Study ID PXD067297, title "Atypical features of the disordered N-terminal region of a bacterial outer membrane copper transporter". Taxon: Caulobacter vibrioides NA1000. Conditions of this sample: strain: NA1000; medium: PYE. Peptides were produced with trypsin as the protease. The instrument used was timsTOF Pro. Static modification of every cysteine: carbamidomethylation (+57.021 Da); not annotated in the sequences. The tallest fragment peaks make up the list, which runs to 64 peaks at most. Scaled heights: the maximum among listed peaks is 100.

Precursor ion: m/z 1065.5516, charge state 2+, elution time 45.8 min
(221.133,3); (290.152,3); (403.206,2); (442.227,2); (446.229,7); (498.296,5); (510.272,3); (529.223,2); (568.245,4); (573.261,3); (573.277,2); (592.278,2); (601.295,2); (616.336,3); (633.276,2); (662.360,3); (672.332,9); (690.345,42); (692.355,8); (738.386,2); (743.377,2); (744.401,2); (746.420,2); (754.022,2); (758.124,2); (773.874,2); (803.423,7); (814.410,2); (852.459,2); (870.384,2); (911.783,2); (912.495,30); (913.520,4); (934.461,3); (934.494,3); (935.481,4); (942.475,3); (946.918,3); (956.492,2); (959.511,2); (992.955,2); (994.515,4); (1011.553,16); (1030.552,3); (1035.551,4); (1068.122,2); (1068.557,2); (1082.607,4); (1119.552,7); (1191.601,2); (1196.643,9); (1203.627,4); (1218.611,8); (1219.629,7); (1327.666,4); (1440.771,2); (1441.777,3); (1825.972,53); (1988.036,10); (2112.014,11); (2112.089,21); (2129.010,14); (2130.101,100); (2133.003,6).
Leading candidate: AAYPSTVLMNAVPAQVAGVDR [99%]
Share of listed intensity explained: 56% | Bonds covered: 10 of 20 | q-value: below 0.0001 | Protein: Histidinol dehydrogenase (hisD, Q9A5V1) | Measured neutral mass: 2129.089 Da | Residues whose order the peaks leave open: Y3-V7, P13-A14, V16-A17, G18-R21
Peak annotations: y4 (446.229); b6-H2O (573.261); y6 (616.336); b7-H2O (672.332); b7 (690.345); y7 (744.401); b8 (803.423); y9 (912.495); b9 (934.461); y19++ (994.515); y10 (1011.553); y11 (1082.607); b11 (1119.552); y12 (1196.643); b12 (1218.611); y13 (1327.666); y14 (1440.771); y14 isotope (1441.777); y19 (1988.036); p (2130.101)